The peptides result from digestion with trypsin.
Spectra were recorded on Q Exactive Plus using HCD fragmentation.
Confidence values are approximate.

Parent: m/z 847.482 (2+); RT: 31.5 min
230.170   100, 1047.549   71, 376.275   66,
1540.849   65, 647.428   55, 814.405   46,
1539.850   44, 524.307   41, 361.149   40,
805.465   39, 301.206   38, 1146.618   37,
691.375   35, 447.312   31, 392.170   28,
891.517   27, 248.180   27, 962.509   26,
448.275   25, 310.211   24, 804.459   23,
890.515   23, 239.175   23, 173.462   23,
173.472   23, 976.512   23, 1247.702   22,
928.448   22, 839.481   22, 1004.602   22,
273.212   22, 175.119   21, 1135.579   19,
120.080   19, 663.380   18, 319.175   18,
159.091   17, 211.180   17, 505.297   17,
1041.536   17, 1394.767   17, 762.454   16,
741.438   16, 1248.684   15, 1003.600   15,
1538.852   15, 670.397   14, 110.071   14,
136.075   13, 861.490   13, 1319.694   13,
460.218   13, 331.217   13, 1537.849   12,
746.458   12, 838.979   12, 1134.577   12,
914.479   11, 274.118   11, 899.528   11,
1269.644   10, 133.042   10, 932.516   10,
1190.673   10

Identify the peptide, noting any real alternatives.
(tmt)-AFGWIQDSIAK(tmt)
Confidence: 0.99

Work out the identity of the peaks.
376.275: y(1), 447.312: y(2), 647.428: y(4), 762.454: y(5), 890.515: y(6), 1003.600: y(7), 301.206: b(1), 448.275: b(2), 505.297: b(3), 691.375: b(4), 804.459: b(5), 932.516: b(6), 1047.549: b(7), 1134.577: b(8), 273.212: a(1), 663.380: a(4), 838.979: parent-NH3++, 120.080: immonium F, 159.091: immonium W, 230.170: intact tag, 839.481: parent-NH3++ 13C

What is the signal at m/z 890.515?
The peak at m/z 890.515 is assigned to y(6), which represents the last 6 residues (QDSIAK), charge 1+.

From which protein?
ATPase-like protein (CTHT_0069260, G0SHA0, Chaetomium thermophilum), residues 1091 to 1101.